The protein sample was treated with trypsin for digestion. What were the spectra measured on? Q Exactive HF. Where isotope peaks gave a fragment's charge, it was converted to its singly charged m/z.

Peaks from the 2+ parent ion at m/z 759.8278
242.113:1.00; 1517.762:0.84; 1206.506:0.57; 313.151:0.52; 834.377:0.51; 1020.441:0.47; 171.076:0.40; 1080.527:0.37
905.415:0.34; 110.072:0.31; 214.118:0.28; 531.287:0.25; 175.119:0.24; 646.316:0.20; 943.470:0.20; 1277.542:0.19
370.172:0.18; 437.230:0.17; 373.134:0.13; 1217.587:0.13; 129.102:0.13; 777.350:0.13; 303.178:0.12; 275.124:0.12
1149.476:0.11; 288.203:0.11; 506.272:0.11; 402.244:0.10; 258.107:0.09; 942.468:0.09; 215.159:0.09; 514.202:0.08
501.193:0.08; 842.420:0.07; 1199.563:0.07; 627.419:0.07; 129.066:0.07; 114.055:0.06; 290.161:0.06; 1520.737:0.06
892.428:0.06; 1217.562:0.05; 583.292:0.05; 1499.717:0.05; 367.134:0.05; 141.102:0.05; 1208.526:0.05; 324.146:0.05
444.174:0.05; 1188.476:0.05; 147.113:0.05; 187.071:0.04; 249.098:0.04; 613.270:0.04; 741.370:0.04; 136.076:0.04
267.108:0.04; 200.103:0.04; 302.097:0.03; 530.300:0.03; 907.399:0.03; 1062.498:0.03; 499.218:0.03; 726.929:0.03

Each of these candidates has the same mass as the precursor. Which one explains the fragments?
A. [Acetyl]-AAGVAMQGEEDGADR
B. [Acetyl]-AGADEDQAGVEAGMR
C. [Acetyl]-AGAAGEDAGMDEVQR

Candidate C: [Acetyl]-AGAAGEDAGMDEVQR. Matching b and y ions: 4 for A, 5 for B and 18 for C.

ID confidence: confident
Interpreted peaks: 175.119 [y1] | 303.178 [y2] | 402.244 [y3] | 531.287 [y4] | 646.316 [y5] | 777.350 [y6] | 834.377 [y7] | 905.415 [y8] | 1020.441 [y9] | 1149.476 [y10] | 1206.506 [y11] | 1277.542 [y12] | 114.055 [b1] | 171.076 [b2] | 242.113 [b3] | 313.151 [b4] | 370.172 [b5] | 499.218 [b6] | 214.118 [a3] | 129.066 [GA internal] | 187.071 [GE internal] | 200.103 [GAA internal] | 258.107 [AGE internal] | 302.097 [GED internal] | 373.134 [AGED internal]